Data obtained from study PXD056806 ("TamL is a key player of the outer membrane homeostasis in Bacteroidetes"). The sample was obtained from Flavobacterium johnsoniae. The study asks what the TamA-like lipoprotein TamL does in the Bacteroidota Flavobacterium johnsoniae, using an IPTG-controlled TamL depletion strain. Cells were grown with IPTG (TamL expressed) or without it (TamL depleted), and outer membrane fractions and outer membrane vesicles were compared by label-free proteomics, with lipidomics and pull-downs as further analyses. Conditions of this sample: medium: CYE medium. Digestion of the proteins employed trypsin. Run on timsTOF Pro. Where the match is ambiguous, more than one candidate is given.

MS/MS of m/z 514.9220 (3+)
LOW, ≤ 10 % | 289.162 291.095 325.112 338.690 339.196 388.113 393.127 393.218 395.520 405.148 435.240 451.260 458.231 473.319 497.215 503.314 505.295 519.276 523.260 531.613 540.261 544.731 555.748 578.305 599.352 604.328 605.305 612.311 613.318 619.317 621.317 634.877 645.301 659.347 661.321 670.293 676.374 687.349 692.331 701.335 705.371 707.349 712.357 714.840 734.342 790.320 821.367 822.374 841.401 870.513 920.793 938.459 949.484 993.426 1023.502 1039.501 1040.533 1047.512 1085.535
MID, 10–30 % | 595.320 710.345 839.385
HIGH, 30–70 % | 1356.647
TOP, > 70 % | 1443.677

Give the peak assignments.
y5-H2O^2 289.162, y3 451.260, b4 458.231, y5 595.320, b5 605.305, y10-H2O^2 612.311, y10^2 621.317, b6-NH3 687.349, y6-H2O 692.331, y6 710.345, y7-H2O 821.367, y7-NH3 822.374, y7 839.385, y8 938.459, y9 1085.535, y11 1356.647, y12 1443.677

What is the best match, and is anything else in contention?
VSDRFVEDGSYLR - 99%

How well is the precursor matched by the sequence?
The mass error is -2.1 ppm, as the calculated m/z is 514.9231.